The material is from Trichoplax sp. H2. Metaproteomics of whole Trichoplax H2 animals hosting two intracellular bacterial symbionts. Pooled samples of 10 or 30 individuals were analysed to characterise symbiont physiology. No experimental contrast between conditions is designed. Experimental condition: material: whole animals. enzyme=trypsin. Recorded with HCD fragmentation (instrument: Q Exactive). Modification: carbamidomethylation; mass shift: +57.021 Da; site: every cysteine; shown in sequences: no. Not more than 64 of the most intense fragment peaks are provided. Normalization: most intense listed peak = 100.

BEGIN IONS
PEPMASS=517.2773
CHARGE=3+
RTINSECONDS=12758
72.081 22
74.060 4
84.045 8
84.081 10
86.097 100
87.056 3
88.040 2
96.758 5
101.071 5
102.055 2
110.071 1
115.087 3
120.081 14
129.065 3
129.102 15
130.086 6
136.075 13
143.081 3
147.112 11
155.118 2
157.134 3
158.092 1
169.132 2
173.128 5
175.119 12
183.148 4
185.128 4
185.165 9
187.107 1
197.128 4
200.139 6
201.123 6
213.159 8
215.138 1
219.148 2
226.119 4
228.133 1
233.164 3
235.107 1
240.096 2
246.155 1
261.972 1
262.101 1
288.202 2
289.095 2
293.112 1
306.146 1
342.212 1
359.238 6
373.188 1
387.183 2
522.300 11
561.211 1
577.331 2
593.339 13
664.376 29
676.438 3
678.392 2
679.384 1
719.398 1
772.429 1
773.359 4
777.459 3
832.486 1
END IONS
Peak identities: 175.119 (y(1) +R) | 246.155 (y(2) +A) | 359.238 (y(3) +L) | 522.300 (y(4) +Y) | 593.339 (y(5) +A) | 664.376 (y(6) +A) | 777.459 (y(7) +I) | 213.159 (b(2) +VL) | 373.188 (b(3) +C) | 773.359 (b(7)) | 158.092 (y(1)-NH3) | 342.212 (y(3)-NH3) | 185.165 (a(2)) | 115.087 (internal AA-CO) | 143.081 (internal AA) | 157.134 (internal AI-CO) | 185.128 (internal AI) | 235.107 (internal AY) | 289.095 (internal CQ) | 306.146 (internal AAY) | 72.081 (immonium V) | 84.045 (immonium Q-NH3) | 86.097 (immonium L/I) | 87.056 (immonium N) | 101.071 (immonium Q) | 136.075 (immonium Y)
Best match: VLCQSNAIAAYLAR
Probability correct: 99%
Chemical formula: C67H112N20O20S | Monoisotopic mass: 1548.8082 Da | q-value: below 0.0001 | Source protein: Uncharacterized protein (TRIADDRAFT_37628, B3RW70) | Protein positions: 62-75 | Stretches of unproven order: V1-L2, Q4-A7